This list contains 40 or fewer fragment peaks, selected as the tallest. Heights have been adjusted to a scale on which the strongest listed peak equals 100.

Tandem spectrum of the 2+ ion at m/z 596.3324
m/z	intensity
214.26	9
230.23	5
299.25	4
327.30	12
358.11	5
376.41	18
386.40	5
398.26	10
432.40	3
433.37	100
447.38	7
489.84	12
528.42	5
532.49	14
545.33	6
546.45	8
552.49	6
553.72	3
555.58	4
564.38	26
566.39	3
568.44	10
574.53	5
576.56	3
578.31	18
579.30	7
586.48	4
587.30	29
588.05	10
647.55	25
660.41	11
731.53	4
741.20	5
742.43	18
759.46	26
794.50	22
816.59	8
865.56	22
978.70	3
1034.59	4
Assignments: 433.37 [y2]; 587.30 [precursor-18(2+)]; 759.46 [b7]; 647.55 [y4]; 865.56 [y6]; 794.50 [y5]; 742.43 [b7-17]; 376.41 [y1]; 532.49 [y3]; 489.84 [y7(2+)]; 327.30 [b3]; 660.41 [b6]; 398.26 [b4]; 214.26 [b2]; 816.59 [b8]; 545.33 [b5]; 528.42 [b5-17]; 731.53 [a7]; 299.25 [a3]; 978.70 [y7]
Candidate: VNLAM[+15.9949]DVGK[+229.1629]
How sure: 0.99
Mods: oxidation on M5 and a TMT 6/10/11-plex tag on K9
Precursor error: -2.5 ppm
Share of listed intensity explained: 72%
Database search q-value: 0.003
Protein: Pyruvate kinase PKM (Pkm, P52480)
Protein positions: 490-498

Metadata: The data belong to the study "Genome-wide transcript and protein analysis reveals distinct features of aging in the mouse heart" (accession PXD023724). The material is from Mus musculus. Conditions of this sample: strain: Diversity Outbred; material: heart; mixed in run: 10 mice of ages 6, 12 and 18 months, both sexes. Proteolysis was carried out with trypsin. Setup: Orbitrap Fusion, CID. Fragment m/z values are accurate only to about 0.5.